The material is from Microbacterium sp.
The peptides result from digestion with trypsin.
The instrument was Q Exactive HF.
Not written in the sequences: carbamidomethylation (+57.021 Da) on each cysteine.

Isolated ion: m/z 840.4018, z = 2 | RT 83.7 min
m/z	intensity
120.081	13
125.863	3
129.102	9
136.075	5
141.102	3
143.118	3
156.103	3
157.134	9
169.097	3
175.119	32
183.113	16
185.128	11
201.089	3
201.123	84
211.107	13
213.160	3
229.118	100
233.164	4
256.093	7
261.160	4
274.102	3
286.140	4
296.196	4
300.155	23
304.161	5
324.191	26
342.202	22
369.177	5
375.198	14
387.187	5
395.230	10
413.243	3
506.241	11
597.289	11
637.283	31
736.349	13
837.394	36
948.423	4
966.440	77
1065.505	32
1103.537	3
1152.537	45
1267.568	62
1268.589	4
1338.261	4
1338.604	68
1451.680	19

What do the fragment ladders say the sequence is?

The neutral mass of the precursor (m/z 840.4018, 2+) is 1678.789 Da.

Starting from water plus a proton (19.018), the y series reads from the C-terminus:
y1 175.119: +156.101 = R
y2 304.161: +129.042 = E
y3 375.198: +71.037 = A
y4 506.241: +131.043 = M
y5 637.283: +131.042 = M
y6 736.349: +99.066 = V
y7 837.394: +101.045 = T
y8 966.440: +129.046 = E
y9 1065.505: +99.065 = V
y10 1152.537: +87.032 = S
y11 1267.568: +115.031 = D
y12 1338.604: +71.036 = A
y13 1451.680: +113.076 = L/I
Remaining mass between the last y ion and MH+: 228.12 = a gap consistent with D + L/I, or E + V

b series from the N-terminal end, starting value H+ (1.007):
b2 229.118: +228.111 = a gap consistent with D + L/I, or E + V, or M + P
b3 342.202: +113.084 = L/I
b4 413.243: +71.041 = A

Reading, N- to C-terminus: [gap 228.111]LADSVETVMMAER (unresolved stretches are given as masses). L = Leu or Ile.

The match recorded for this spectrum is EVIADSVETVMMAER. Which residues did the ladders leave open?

EV accounts for the 228.111 gap (calc. 228.111).
Calculated mass 1678.791 Da; observed 1678.789 Da.

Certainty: high
What each peak is: 175.119: y1, 304.161: y2, 375.198: y3, 506.241: y4, 637.283: y5, 736.349: y6, 837.394: y7, 966.440: y8, 1065.505: y9, 1152.537: y10, 1267.568: y11, 1338.604: y12, 1451.680: y13, 229.118: b2, 342.202: b3, 413.243: b4, 948.423: y8-H2O, 211.107: b2-H2O, 324.191: b3-H2O, 395.230: b4-H2O, 597.289: b6-H2O, 201.123: a2, 157.134: int IA-CO, 185.128: int IA, 201.089: int AE, 213.160: int VI, 256.093: int ADS-H2O, 274.102: int ADS, 300.155: int IAD, 387.187: int IADS